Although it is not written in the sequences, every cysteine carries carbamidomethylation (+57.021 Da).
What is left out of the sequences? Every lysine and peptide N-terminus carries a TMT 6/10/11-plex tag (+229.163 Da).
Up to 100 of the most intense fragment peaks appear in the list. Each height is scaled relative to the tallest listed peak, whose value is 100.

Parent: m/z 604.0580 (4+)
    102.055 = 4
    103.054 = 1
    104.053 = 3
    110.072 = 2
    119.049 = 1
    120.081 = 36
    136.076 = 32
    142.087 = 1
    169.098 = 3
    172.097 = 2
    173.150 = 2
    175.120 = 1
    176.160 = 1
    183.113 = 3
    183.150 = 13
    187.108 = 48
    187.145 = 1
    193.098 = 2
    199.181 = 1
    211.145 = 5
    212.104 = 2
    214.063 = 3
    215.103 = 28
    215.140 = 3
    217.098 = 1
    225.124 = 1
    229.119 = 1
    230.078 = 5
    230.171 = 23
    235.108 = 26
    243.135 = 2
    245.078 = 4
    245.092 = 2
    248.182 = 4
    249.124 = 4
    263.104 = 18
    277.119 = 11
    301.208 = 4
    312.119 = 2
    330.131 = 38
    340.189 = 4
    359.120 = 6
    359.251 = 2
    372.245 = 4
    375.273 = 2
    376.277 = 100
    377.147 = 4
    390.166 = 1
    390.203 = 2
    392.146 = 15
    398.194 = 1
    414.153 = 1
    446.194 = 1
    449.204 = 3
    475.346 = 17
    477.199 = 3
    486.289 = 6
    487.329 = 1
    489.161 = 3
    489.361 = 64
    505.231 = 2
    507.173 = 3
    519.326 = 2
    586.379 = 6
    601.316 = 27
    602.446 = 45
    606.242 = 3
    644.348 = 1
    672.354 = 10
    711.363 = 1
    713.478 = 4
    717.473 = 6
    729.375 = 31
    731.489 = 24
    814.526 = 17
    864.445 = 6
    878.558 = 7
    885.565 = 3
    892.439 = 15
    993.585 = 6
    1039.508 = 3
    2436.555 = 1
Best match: AANDAGYFNDEMAPIEVK, 99%
PTMs: only the fixed ones; Formula: C101[13C]8H167N23[15N]2O34S; Theoretical neutral mass: 2412.2037 Da; Error: -0.3 ppm; Explained intensity: 46%; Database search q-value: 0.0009; Source protein: 3-ketoacyl-CoA thiolase, mitochondrial (ACAA2, P42765); Location: 192-209; Protein's organism: Homo sapiens; Measured neutral mass: 2412.203 Da
Assignments: 102.055 immonium E, 104.053 immonium M, 120.081 immonium F, 136.076 immonium Y, 230.171 cleaved tag, 301.208 b1+, 340.189 int. PIE, 359.120 int. NDE, 359.251 y1-NH3+, 372.245 b2+, 376.277 y1+, 377.147 int. FND, 475.346 y2+, 486.289 b3+, 586.379 y3-H2O+, 601.316 b4+, 672.354 b5+, 711.363 b6-H2O+, 717.473 y4+, 729.375 b6+, 814.526 y5+, 864.445 a7+, 885.565 y6+, 892.439 b7+, 1039.508 b8+

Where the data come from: Source organism: Homo sapiens. Conditions of this sample: strain: iPSC line with NKX2-1 GFP and SFTPC tdTomato reporters; material: iPSC-derived alveolar epithelial type 2 cells; genotype: doxycycline-inducible KRAS G12D in AAVS1; extract: whole proteome; tmt mix: doxycycline vs vehicle. Cleavage enzyme: trypsin. Spectrometer: Q Exactive HF-X. Processing: isotope clusters collapsed and converted to charge 1; other peaks left as measured.